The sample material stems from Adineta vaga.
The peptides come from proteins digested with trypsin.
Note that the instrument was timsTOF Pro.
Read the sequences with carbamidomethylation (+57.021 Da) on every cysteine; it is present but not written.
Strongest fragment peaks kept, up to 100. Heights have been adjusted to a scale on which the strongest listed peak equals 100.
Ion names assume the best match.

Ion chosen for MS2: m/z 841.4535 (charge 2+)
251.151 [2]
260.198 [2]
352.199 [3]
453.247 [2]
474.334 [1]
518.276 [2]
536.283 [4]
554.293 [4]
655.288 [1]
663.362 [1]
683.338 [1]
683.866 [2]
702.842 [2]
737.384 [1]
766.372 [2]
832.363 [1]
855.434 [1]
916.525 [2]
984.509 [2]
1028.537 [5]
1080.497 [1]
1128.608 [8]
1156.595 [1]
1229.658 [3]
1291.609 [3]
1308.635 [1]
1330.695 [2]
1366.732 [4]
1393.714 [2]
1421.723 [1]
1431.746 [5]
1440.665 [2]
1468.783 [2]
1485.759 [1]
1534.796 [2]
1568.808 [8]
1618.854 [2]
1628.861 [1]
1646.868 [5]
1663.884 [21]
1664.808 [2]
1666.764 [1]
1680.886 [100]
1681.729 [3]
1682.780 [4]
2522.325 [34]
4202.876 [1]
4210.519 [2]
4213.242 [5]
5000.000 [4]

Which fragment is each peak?
| m/z | ion |
|---|---|
| 251.15 | b2 |
| 260.20 | y2 |
| 352.20 | b3 |
| 453.25 | b4 |
| 474.33 | y4 |
| 536.28 | b5-18 |
| 554.29 | b5 |
| 702.84 | b12-18^2 |
| 766.37 | b7 |
| 916.53 | y7 |
| 1080.50 | b9 |
| 1128.61 | y9 |
| 1229.66 | y10 |
| 1291.61 | b11-18 |
| 1330.70 | y11 |
| 1431.75 | y12 |
| 1568.81 | y13 |

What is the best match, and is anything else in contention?
1) LHTTTPDWQQTILK: 0.99